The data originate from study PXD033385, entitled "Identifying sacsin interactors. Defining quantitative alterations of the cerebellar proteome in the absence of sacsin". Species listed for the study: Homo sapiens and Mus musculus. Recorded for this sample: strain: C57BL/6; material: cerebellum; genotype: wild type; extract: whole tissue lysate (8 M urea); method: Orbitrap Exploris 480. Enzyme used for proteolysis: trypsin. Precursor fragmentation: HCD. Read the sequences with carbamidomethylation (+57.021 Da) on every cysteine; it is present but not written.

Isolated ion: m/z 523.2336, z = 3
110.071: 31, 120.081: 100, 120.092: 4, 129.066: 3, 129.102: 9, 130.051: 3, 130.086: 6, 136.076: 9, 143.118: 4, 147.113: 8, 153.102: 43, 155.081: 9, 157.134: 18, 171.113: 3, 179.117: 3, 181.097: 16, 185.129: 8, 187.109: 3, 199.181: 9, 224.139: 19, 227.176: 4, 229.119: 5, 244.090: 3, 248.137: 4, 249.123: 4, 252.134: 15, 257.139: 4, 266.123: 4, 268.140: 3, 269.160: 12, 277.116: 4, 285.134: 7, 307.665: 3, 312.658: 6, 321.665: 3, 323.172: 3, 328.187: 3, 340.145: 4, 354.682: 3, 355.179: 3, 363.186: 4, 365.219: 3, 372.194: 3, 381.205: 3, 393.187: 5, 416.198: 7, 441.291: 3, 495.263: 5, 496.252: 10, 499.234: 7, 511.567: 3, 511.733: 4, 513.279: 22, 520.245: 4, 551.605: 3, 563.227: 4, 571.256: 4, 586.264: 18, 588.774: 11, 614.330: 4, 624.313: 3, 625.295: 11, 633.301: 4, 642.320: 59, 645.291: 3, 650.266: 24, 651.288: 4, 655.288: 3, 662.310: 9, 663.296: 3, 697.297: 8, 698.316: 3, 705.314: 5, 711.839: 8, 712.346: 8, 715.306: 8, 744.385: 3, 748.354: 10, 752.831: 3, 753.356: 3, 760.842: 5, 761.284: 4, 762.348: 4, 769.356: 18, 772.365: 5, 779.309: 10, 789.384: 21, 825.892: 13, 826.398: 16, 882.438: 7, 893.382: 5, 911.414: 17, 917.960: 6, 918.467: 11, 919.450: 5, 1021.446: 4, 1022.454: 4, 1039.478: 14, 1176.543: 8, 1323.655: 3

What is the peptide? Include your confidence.
QRIDEFESM(+15.99)M(+15.99)HL, probability 99%

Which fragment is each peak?
| m/z | ion |
|---|---|
| 110.071 | immonium H |
| 120.081 | immonium F |
| 248.137 | b4-H2O++ |
| 257.139 | b4++ |
| 268.140 | b2-NH3+ |
| 269.160 | y2+ |
| 312.658 | b5-H2O++ |
| 321.665 | b5++ |
| 416.198 | y3+ |
| 495.263 | b4-H2O+ |
| 496.252 | b4-NH3+ |
| 499.234 | y4-CH4SO+ |
| 513.279 | b4+ |
| 563.227 | y4+ |
| 586.264 | y5-CH4SO+ |
| 614.330 | a5+ |
| 624.313 | b5-H2O+ |
| 625.295 | b5-NH3+ |
| 642.320 | b5+ |
| 650.266 | y5+ |
| 715.306 | y6-CH4SO+ |
| 761.284 | y6-H2O+ |
| 772.365 | b6-NH3+ |
| 779.309 | y6+ |
| 789.384 | b6+ |

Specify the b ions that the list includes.
b4, b5 and b6.

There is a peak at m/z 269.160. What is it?
m/z 269.160 corresponds to y2+, i.e. the last 2 residues (HL), charge 1+.

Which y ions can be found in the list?
y2, y3, y4, y5 and y6.

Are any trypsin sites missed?
After R2; 1 in total.